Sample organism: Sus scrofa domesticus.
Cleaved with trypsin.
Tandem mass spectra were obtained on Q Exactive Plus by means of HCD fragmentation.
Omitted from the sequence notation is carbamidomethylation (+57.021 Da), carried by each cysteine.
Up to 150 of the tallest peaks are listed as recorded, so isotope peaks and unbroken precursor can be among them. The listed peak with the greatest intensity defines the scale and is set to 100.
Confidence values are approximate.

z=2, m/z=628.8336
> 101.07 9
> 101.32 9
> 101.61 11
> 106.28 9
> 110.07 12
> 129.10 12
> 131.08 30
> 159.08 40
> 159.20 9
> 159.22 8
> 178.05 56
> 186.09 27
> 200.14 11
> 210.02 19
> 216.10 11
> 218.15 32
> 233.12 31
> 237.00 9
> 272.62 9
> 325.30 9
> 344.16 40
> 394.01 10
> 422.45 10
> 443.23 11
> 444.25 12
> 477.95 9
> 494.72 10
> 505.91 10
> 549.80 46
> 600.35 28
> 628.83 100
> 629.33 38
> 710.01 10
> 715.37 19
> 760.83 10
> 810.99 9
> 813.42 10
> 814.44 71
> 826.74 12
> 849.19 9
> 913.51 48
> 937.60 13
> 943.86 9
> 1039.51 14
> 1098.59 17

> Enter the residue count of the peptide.
Residue count: 12.

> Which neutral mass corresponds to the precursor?
1255.653 Da. Working: subtract the proton mass 1.00728 from the m/z, then multiply by 2.

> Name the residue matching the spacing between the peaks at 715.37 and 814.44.
With a residue mass of 99.07, valine (V) matches the gap of 99.07.

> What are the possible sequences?
SAGQVVDRPEAK
Probability correct: 0.99
Other candidates: none found

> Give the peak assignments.
101.07 imm Q, 129.10 y1-H2O, 131.08 a2, 159.08 b2, 186.09 internal GQ, 200.14 y2-H2O, 216.10 b3, 218.15 y2, 344.16 b4, 443.23 b5, 444.25 y4, 549.80 y10++, 600.35 y5, 628.83 prec++, 629.33 prec++ M+1, 715.37 y6, 813.42 b8, 814.44 y7, 913.51 y8, 1039.51 b10, 1098.59 y10

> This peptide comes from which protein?
Reticulon (RTN1, A0A4X1WD33), residues 376 to 387.